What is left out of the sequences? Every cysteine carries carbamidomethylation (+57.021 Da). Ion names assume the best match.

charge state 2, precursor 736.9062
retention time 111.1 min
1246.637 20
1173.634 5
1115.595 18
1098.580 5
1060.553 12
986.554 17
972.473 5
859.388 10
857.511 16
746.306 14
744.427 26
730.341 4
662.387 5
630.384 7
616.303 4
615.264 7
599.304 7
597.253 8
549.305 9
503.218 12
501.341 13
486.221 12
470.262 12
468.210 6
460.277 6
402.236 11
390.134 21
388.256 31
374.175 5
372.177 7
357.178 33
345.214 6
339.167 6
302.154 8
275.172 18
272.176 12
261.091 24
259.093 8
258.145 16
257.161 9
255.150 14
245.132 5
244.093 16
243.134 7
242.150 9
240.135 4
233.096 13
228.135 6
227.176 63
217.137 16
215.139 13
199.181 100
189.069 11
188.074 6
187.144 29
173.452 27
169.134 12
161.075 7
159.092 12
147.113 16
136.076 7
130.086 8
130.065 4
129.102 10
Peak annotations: {"y1 +K": 147.113, "y2 +Q": 275.172, "y3 +L": 388.256, "y4 +I": 501.341, "y5 +E": 630.384, "y6 +N": 744.427, "y7 +I": 857.511, "y8 +E": 986.554, "y9 +E": 1115.595, "y10 +M": 1246.637, "b2 +IL": 227.176, "b5 +MEE": 616.303, "b8 +INE": 972.473, "y1-H2O": 129.102, "y1-NH3": 130.086, "y2-H2O": 257.161, "y2-NH3": 258.145, "y9-NH3": 1098.580, "a2": 199.181, "internal-EI-CO": 215.139, "internal-LM-CO": 217.137, "internal-IN": 228.135, "internal-ME-CO": 233.096, "internal-LQ": 242.150, "internal-EI": 243.134, "internal-NE": 244.093, "internal-LM": 245.132, "internal-EE": 259.093, "internal-ME": 261.091, "internal-EIN-H2O": 339.167, "internal-EIN": 357.178, "internal-EEI": 372.177, "internal-LME": 374.175, "internal-MEE": 390.134, "internal-INEI": 470.262, "internal-EEIN": 486.221, "internal-LMEE": 503.218}
Peptide: ILMEEINEILQK (prob. 0.99)
Modified residues: none; Calculated mass: 1471.7956 Da; Precursor mass error: +1.5 ppm; Matched intensity: 70%; Backbone bonds with an ion: 10 of 11; Protein's organism: Fusobacterium nucleatum; Precursor neutral mass: 1471.798 Da
Probable co-eluting peptide: GMLIDSADLVEALK (2+, m/z 737.90): b2 189.069, b3 302.154, y4 460.277, y10 1060.553, y11 1173.634

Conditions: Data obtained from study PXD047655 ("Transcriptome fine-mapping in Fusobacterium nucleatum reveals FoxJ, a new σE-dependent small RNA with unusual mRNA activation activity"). The specimen is from Fusobacterium nucleatum subsp. nucleatum ATCC 23726. Sample conditions: strain: ATCC 23726; material: cells; genome: NZ_CP028109.1. The enzyme used for digestion was trypsin. Fragmentation by HCD; spectra measured on Orbitrap Fusion.